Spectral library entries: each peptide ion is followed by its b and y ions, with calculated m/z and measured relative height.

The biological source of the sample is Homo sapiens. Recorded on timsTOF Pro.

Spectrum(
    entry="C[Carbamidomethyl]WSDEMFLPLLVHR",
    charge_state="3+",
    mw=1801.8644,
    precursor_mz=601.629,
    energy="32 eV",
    msms=[
    (312.178, 25.2, "y2"),
    (347.117, 43.0, "b2"),
    (367.737, 48.1, "y6++"),
    (411.246, 43.7, "y3"),
    (434.149, 18.5, "b3"),
    (524.330, 83.0, "y4"),
    (549.176, 51.9, "b4"),
    (637.414, 34.8, "y5"),
    (678.219, 51.1, "b5"),
    (728.884, 31.1, "y12++"),
    (734.467, 100.0, "y6"),
    (809.259, 74.8, "b6"),
    (847.551, 15.6, "y7"),
    (956.328, 24.4, "b7"),
    (994.620, 16.3, "y8"),
    (1069.412, 17.8, "b8"),
    (1254.703, 7.4, "y10")
]
)

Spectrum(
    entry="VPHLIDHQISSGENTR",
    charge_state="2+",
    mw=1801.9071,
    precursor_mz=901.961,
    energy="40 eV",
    msms=[
    (334.187, 100.0, "b3"),
    (675.382, 74.2, "b6"),
    (750.338, 67.7, "y7"),
    (991.480, 74.2, "y9"),
    (1128.539, 87.1, "y10"),
    (1140.616, 32.3, "b10")
]
)

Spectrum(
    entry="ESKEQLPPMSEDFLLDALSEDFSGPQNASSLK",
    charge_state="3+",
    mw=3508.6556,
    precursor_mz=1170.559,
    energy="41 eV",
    msms=[
    (260.197, 47.7, "y2"),
    (619.341, 30.2, "y6"),
    (715.362, 95.4, "b6"),
    (816.385, 11.6, "b14++"),
    (844.452, 24.4, "y8"),
    (901.474, 52.3, "y9"),
    (965.959, 39.5, "b17++"),
    (988.506, 26.7, "y10"),
    (1066.017, 100.0, "b19++"),
    (1130.538, 31.4, "b20++"),
    (1135.574, 24.4, "y11"),
    (1188.052, 66.3, "b21++"),
    (1261.586, 25.6, "b22++"),
    (1333.613, 38.4, "b24++")
]
)

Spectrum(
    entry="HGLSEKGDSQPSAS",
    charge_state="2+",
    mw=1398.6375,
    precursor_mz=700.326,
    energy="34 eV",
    msms=[
    (195.088, 23.6, "b2"),
    (264.119, 26.7, "y3"),
    (308.172, 39.5, "b3"),
    (361.172, 100.0, "y4"),
    (395.204, 5.1, "b4"),
    (489.230, 5.1, "y5"),
    (524.246, 35.9, "b5"),
    (652.341, 36.9, "b6"),
    (709.363, 22.0, "b7"),
    (824.390, 27.2, "b8"),
    (876.406, 5.6, "y9"),
    (911.422, 34.4, "b9"),
    (1039.480, 30.2, "b10"),
    (1092.480, 12.8, "y11"),
    (1205.564, 10.8, "y12"),
    (1262.586, 29.7, "y13")
]
)

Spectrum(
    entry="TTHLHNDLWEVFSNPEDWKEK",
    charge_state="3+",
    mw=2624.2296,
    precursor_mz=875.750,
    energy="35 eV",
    msms=[
    (203.103, 18.7, "b2"),
    (276.155, 28.5, "y2"),
    (340.162, 50.4, "b3"),
    (404.250, 28.5, "y3"),
    (453.246, 41.5, "b4"),
    (466.230, 89.5, "y7++"),
    (466.733, 43.1, "b8++"),
    (523.251, 21.9, "y8++"),
    (559.773, 59.3, "b9++"),
    (566.767, 18.7, "y9++"),
    (590.305, 17.9, "b5"),
    (590.330, 50.4, "y4"),
    (624.294, 48.8, "b10++"),
    (640.301, 21.1, "y10++"),
    (673.828, 100.0, "b11++"),
    (689.836, 35.0, "y11++"),
    (704.347, 17.9, "b6"),
    (747.362, 57.7, "b12++"),
    (754.357, 22.8, "y12++"),
    (790.878, 74.0, "b13++"),
    (819.374, 18.7, "b7"),
    (847.900, 30.1, "b14++"),
    (931.452, 42.3, "y7"),
    (932.458, 42.3, "b8"),
    (1018.473, 23.6, "y16++"),
    (1045.495, 16.3, "y8"),
    (1087.003, 44.7, "y17++"),
    (1118.538, 30.1, "b9"),
    (1132.527, 18.7, "y9"),
    (1143.545, 22.8, "y18++"),
    (1212.074, 21.9, "y19++"),
    (1240.069, 55.3, "b20++"),
    (1247.580, 30.1, "b10"),
    (1279.595, 8.9, "y10"),
    (1346.649, 8.9, "b11")
]
)

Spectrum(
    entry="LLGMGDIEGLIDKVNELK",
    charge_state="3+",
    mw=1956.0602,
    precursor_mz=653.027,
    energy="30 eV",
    msms=[
    (227.175, 44.0, "b2"),
    (260.197, 37.1, "y2"),
    (284.197, 67.2, "b3"),
    (415.237, 20.7, "b4"),
    (472.259, 18.1, "b5"),
    (479.782, 21.6, "y8++"),
    (503.282, 18.1, "y4"),
    (564.835, 32.8, "y10++"),
    (587.286, 9.5, "b6"),
    (602.351, 40.5, "y5"),
    (629.356, 24.1, "y11++"),
    (685.898, 18.1, "y12++"),
    (700.370, 37.1, "b7"),
    (730.446, 8.6, "y6"),
    (743.412, 30.2, "y13++"),
    (771.922, 76.7, "y14++"),
    (829.412, 19.0, "b8"),
    (837.443, 47.4, "y15++"),
    (845.473, 53.5, "y7"),
    (865.953, 100.0, "y16++"),
    (905.985, 20.7, "b17++"),
    (922.495, 17.2, "y17++"),
    (958.557, 39.6, "y8"),
    (999.518, 45.7, "b10"),
    (1128.662, 50.9, "y10"),
    (1257.705, 18.1, "y11")
]
)

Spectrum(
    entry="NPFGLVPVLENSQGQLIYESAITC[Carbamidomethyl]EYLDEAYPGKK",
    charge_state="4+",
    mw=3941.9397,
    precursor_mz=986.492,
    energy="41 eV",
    msms=[
    (212.103, 61.6, "b2"),
    (275.208, 34.8, "y2"),
    (332.229, 47.3, "y3"),
    (359.171, 42.0, "b3"),
    (396.716, 73.2, "y7++"),
    (416.193, 90.2, "b4"),
    (429.282, 91.9, "y4"),
    (454.230, 43.8, "y8++"),
    (529.277, 90.2, "b5"),
    (592.303, 52.7, "y10++"),
    (592.345, 38.4, "y5"),
    (628.345, 100.0, "b6"),
    (663.382, 42.8, "y6"),
    (725.398, 30.3, "b7"),
    (736.840, 58.9, "y12++"),
    (787.364, 18.8, "y13++"),
    (792.425, 24.1, "y7"),
    (824.466, 80.4, "b8"),
    (843.906, 32.2, "y14++"),
    (922.940, 18.8, "y16++"),
    (937.551, 24.1, "b9"),
    (987.462, 75.0, "y17++"),
    (1020.536, 21.4, "y9"),
    (1066.593, 21.4, "b10"),
    (1068.993, 8.9, "y18++"),
    (1125.535, 70.6, "y19++"),
    (1180.636, 18.8, "b11"),
    (1182.077, 52.7, "y20++"),
    (1183.599, 24.1, "y10"),
    (1246.107, 9.8, "y21++"),
    (1274.617, 42.0, "y22++"),
    (1312.642, 21.4, "y11"),
    (1338.647, 20.5, "y23++"),
    (1452.748, 8.9, "b14"),
    (1472.673, 19.6, "y12"),
    (1503.705, 8.9, "y26++")
]
)

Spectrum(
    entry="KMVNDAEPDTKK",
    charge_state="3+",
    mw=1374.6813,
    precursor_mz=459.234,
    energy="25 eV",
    msms=[
    (294.671, 50.4, "y5++"),
    (359.211, 50.4, "b3"),
    (376.255, 53.0, "y3"),
    (473.254, 24.4, "b4"),
    (491.282, 23.5, "y4"),
    (588.281, 100.0, "b5"),
    (588.335, 44.3, "y5"),
    (659.318, 30.4, "b6"),
    (717.378, 25.2, "y6"),
    (788.361, 34.8, "b7"),
    (788.415, 9.6, "y7"),
    (1101.488, 18.3, "b10")
]
)

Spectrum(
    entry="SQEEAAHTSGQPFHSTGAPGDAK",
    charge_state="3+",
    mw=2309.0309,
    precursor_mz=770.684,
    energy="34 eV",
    msms=[
    (345.140, 64.6, "b3"),
    (474.183, 43.8, "b4"),
    (487.251, 86.5, "y5"),
    (545.220, 32.3, "b5"),
    (563.742, 84.4, "b11++"),
    (592.788, 90.6, "y12++"),
    (615.310, 77.1, "y7"),
    (616.257, 30.2, "b6"),
    (656.818, 46.9, "y13++"),
    (685.328, 28.1, "y14++"),
    (685.802, 60.4, "b13++"),
    (716.357, 10.4, "y8"),
    (753.316, 30.2, "b7"),
    (754.332, 44.8, "b14++"),
    (779.368, 52.1, "y16++"),
    (803.389, 11.5, "y9"),
    (847.898, 97.9, "y17++"),
    (848.372, 82.3, "b16++"),
    (883.416, 24.0, "y18++"),
    (912.401, 11.5, "b18++"),
    (918.935, 78.1, "y19++"),
    (983.456, 70.8, "y20++"),
    (989.438, 40.6, "b20++"),
    (1046.951, 100.0, "b21++"),
    (1047.977, 14.6, "y21++"),
    (1082.470, 59.4, "b22++"),
    (1126.476, 51.0, "b11"),
    (1184.569, 20.8, "y12"),
    (1370.597, 66.7, "b13")
]
)

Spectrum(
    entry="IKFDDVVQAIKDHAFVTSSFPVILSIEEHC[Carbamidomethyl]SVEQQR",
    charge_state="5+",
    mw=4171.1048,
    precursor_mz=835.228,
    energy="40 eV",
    msms=[
    (431.236, 43.2, "y3"),
    (522.238, 56.8, "y8++"),
    (560.279, 28.4, "y4"),
    (651.281, 49.5, "y10++"),
    (707.823, 51.6, "y11++"),
    (718.377, 27.4, "b6"),
    (746.379, 11.6, "y6"),
    (751.339, 100.0, "y12++"),
    (807.881, 46.3, "y13++"),
    (817.445, 24.2, "b7"),
    (864.423, 31.6, "y14++"),
    (913.994, 22.1, "b16++"),
    (945.504, 11.6, "b8"),
    (962.483, 32.6, "y16++"),
    (964.517, 73.7, "b17++"),
    (1016.541, 44.2, "b9"),
    (1036.017, 28.4, "y17++"),
    (1043.469, 21.1, "y8"),
    (1051.549, 55.8, "b19++"),
    (1125.084, 41.1, "b20++"),
    (1129.625, 42.1, "b10"),
    (1172.511, 33.7, "y9"),
    (1173.573, 11.6, "y20++")
]
)

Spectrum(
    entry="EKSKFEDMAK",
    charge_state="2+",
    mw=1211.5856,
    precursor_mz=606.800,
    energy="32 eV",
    msms=[
    (345.177, 100.0, "b3"),
    (349.190, 61.3, "y3"),
    (464.217, 37.6, "y4"),
    (593.260, 48.4, "y5"),
    (620.340, 70.9, "b5"),
    (740.328, 58.1, "y6"),
    (749.383, 52.7, "b6"),
    (864.410, 11.8, "b7"),
    (868.423, 10.8, "y7"),
    (955.455, 34.4, "y8"),
    (995.450, 72.0, "b8"),
    (1083.550, 33.3, "y9")
]
)